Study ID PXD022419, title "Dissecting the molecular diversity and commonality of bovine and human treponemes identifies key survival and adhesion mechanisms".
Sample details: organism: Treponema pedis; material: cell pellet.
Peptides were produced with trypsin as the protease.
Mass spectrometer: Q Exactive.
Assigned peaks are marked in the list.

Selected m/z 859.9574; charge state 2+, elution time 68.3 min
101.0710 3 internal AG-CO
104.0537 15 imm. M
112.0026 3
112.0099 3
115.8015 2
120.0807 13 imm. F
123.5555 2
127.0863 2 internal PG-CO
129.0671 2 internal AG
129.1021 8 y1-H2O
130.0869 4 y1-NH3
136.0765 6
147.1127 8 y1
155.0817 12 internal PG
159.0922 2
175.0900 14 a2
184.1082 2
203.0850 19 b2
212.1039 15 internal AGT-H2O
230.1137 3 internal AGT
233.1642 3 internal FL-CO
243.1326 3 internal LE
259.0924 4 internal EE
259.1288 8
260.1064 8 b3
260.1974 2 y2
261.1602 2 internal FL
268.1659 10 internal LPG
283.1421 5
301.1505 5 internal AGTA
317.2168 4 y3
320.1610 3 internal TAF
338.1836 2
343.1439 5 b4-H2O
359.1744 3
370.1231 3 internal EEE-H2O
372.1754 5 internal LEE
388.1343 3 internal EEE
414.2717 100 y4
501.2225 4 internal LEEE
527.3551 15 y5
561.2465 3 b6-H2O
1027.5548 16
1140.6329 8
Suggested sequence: MAGTAFLEEELLPGLK [99%]
Modifications: none
Cleavages seen: 7 of 15
Protein: Periplasmic binding protein (TPE_2610, S5ZQZ7)
Order taken from the database: M1-A2, T4-L11